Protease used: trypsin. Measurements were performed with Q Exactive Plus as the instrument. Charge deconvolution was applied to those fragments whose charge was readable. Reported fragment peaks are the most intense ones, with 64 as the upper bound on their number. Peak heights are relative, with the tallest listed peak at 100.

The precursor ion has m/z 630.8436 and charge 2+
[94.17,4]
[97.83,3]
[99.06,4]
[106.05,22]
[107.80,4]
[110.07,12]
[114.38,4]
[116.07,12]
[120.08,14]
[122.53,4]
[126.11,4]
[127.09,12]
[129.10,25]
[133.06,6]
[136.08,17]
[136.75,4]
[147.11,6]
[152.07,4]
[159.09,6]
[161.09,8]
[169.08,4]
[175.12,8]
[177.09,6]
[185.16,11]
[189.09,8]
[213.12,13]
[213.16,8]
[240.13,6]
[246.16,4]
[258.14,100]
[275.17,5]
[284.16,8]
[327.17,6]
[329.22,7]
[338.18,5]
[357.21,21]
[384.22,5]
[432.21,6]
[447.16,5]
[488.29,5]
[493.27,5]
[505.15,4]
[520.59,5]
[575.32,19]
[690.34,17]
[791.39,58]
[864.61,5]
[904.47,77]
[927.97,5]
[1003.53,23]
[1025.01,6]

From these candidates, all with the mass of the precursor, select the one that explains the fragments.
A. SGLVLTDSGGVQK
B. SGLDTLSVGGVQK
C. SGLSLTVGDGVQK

The peptide is SGLVLTDSGGVQK (A).

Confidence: secure
Interpreted peaks:
| m/z | ion |
|---|---|
| 147.11 | y1 |
| 275.17 | y2 |
| 488.29 | y5 |
| 575.32 | y6 |
| 690.34 | y7 |
| 791.39 | y8 |
| 904.47 | y9 |
| 1003.53 | y10 |
| 258.14 | b3 |
| 357.21 | b4 |
| 129.10 | y1-H2O |
| 493.27 | y10-H2O^2 |
| 240.13 | b3-H2O |
| 329.22 | a4 |
| 185.16 | int LV-CO |
| 213.16 | int LV |